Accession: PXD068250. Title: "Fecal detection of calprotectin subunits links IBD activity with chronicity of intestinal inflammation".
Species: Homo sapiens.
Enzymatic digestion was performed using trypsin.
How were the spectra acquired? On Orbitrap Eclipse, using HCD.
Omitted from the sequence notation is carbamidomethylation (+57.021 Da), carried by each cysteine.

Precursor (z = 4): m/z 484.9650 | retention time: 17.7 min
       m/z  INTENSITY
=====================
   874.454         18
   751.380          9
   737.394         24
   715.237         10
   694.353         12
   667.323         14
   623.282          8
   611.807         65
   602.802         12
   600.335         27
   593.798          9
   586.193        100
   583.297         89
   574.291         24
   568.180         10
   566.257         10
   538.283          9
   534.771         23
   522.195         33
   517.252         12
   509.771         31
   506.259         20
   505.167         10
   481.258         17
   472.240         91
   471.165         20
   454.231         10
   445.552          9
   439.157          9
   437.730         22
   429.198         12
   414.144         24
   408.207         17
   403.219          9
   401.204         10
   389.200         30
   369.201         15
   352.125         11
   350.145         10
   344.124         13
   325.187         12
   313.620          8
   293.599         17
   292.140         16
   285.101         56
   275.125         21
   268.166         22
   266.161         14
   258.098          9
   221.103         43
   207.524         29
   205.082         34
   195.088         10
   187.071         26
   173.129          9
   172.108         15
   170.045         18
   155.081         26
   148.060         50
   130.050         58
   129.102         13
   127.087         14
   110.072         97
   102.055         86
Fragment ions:
y1 +E: 148.060
y2 +G: 205.082
y5 +PGL: 472.240
y6 +K: 600.335
y7 +H: 737.394
y7++: 369.201
y8 +H: 874.454
y8++: 437.730
y9++ +H: 506.259
y10++ +G: 534.771
y11++ +P: 583.297
y11+++: 389.200
y12++ +G: 611.807
y12+++: 408.207
b2 +M(ox)H: 285.101
b3 +E: 414.144
b4 +G: 471.165
b5 +D: 586.193
b5++: 293.599
b6 +E: 715.237
y1-H2O: 130.050
y2-H2O: 187.071
y5-H2O: 454.231
y11-H2O++: 574.291
y12-H2O++: 602.802
y13-H2O++: 667.323
b2-CH4SO: 221.103
b3-CH4SO: 350.145
b5-CH4SO: 522.195
b5-H2O: 568.180
int. GP-CO: 127.087
int. GP: 155.081
int. GH: 195.088
int. HK: 266.161
int. PGL: 268.166
int. HH: 275.125
int. PGH: 292.140
int. PGLG: 325.187
int. HHK: 403.219
int. PGHH: 429.198
int. HEGD: 439.157
int. PGHHH: 566.257
int. PGHHHK: 694.353
imm E: 102.055
imm H: 110.072
Interpretation: M(ox)HEGDEGPGHHHKPGLGE, probability 95%
PTMs: oxidation on M1
Mass error: +1.4 ppm
Intensity explained: 85%
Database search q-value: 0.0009
From protein: Protein S100-A9 (S100A9, P06702)